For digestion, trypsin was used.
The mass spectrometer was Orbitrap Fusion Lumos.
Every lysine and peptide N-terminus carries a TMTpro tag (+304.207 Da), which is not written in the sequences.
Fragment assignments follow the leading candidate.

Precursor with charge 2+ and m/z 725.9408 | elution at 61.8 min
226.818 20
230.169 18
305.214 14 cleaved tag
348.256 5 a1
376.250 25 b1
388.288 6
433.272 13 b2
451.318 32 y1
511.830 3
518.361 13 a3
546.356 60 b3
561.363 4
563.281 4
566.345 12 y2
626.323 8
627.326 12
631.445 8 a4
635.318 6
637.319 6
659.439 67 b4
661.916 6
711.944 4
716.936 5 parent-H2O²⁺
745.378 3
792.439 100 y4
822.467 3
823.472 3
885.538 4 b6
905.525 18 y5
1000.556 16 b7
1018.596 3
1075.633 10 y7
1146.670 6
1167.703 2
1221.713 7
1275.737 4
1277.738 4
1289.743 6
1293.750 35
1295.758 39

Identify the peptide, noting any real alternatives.
AGLLPEDK (secure)